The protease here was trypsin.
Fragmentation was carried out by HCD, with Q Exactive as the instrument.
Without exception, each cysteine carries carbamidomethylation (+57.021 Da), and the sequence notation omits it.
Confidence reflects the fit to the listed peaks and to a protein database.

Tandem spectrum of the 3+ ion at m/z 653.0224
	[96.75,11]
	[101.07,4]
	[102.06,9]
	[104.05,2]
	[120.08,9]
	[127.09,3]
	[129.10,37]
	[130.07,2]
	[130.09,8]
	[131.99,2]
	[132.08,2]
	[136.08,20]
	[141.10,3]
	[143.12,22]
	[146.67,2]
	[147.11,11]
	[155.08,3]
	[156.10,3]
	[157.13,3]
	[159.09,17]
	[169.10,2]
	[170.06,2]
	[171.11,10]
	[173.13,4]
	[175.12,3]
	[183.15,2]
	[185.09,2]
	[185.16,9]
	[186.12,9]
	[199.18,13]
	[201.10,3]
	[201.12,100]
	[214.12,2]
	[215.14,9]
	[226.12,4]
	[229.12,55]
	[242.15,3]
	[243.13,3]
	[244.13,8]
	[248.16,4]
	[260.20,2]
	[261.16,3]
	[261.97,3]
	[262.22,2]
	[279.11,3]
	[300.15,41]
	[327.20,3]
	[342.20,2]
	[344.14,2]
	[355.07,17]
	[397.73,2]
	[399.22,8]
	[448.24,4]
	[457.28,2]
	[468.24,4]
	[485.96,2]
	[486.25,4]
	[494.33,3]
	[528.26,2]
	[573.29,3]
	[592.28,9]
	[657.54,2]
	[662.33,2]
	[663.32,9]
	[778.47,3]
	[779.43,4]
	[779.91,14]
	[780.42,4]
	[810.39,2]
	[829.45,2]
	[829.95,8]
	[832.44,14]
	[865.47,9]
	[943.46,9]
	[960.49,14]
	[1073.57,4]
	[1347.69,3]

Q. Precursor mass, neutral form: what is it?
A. (m/z − 1.00728) × 3 = 1956.045 Da.

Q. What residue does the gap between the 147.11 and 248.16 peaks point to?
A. Taking the difference yields 101.05, in agreement with threonine (T), residue mass 101.05.

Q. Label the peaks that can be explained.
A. 147.11 is y1; 248.16 is y2; 448.24 is y4; 662.33 is y6; 832.44 is y8; 960.49 is y9; 1073.57 is y10; 779.91 is y14++; 829.45 is y15++; 229.12 is b2; 300.15 is b3; 399.22 is b4; 129.10 is y1-H2O; 130.09 is y1-NH3; 943.46 is y9-NH3; 201.12 is a2; 143.12 is int. AV-CO; 171.11 is int. AV; 215.14 is int. LE-CO; 242.15 is int. IQ; 243.13 is int. LE; 244.13 is int. DK; 342.20 is int. VLE; 344.14 is int. DVE; 486.25 is int. LEDK; 101.07 is immonium Q; 102.06 is immonium E

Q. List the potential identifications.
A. DIAVLEDKIQGLDVEATK
Confidence: 0.99

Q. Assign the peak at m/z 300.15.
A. That peak, m/z 300.15, is b3: the first 3 residues (DIA), charge 1+.